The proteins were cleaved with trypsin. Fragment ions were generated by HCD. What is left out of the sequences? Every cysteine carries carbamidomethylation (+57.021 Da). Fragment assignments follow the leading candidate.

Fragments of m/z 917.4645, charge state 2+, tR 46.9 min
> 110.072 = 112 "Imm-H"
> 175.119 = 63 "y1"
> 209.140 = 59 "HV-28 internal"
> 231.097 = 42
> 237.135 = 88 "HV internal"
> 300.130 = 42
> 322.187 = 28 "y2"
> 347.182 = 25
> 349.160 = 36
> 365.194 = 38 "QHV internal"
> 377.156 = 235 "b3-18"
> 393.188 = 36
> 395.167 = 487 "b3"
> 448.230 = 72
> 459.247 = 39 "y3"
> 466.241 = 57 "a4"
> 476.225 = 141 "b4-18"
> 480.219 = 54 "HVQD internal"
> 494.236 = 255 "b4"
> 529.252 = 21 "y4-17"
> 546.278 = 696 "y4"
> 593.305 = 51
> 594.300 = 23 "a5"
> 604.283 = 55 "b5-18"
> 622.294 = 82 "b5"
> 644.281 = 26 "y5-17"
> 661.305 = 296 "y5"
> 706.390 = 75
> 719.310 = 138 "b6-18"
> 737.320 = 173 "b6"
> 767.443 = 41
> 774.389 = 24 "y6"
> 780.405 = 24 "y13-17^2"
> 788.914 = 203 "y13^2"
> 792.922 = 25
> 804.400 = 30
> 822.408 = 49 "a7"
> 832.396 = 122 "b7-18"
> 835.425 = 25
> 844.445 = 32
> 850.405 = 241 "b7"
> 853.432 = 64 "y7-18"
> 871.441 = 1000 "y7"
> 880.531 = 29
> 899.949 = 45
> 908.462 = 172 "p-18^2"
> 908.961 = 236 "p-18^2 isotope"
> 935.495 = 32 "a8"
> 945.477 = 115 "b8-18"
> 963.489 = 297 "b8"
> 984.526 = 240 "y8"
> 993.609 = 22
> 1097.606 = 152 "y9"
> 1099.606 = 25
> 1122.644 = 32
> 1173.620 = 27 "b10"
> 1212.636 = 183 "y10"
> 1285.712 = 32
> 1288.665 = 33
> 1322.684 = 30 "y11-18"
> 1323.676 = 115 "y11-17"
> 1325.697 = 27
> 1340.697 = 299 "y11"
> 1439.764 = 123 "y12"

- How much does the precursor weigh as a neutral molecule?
  1832.914 Da; that is (m/z − 1.00728) times 2.

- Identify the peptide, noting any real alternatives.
    EQHVQDIIPIN(deam)SHFR (0.99)

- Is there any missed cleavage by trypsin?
  The peptide contains none.

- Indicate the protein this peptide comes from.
  Inositol polyphosphate 5-phosphatase OCRL (OCRL, Q01968), residues 49 to 63.

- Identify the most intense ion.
  The m/z 871.441 peak is y7, meaning the last 7 residues (PINSHFR), charge 1+.